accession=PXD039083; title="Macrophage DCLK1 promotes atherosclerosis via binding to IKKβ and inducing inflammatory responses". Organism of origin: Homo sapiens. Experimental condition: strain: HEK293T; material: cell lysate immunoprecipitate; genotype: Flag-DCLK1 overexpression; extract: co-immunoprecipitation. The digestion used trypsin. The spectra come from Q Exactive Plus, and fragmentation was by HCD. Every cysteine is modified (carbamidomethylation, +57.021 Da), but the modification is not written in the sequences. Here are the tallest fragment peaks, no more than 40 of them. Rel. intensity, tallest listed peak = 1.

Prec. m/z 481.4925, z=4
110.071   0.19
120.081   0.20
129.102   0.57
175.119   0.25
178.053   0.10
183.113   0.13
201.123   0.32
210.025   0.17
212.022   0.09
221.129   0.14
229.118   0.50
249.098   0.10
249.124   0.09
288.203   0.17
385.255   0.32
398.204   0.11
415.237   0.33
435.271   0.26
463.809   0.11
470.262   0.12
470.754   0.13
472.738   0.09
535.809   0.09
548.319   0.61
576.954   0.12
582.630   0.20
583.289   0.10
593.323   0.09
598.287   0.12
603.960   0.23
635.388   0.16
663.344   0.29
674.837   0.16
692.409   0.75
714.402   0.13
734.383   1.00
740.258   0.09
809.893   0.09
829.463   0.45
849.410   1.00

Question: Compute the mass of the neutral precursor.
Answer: The value is 1921.941 Da, the product of (m/z − 1.00728) and 4.

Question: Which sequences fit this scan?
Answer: {"LKGEM(ox)M(diox)DLQHGSLFLR": 0.90}

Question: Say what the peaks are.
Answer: 110.071 = immonium H; 120.081 = immonium F; 175.119 = y1; 288.203 = y2; 415.237 = y7 2+; 435.271 = y3; 470.262 = y8-H2O 2+; 470.754 = y8-NH3 2+; 535.809 = y9 2+; 593.323 = y10 2+; 603.960 = y15 3+; 635.388 = y5; 674.837 = y11 2+; 692.409 = y6; 829.463 = y7

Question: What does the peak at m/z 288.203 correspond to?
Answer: The peak at m/z 288.203 is y2: the last 2 residues (LR), charge 1+.

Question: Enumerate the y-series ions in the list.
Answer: y1, y2, y3, y5, y6, y7, y9, y10, y11 and y15.

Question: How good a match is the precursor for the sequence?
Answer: The calculated value is m/z 481.4920, and the resulting error is +1.0 ppm.

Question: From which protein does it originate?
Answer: L-lactate dehydrogenase A chain (LDHA, P00338), residues 58 to 73.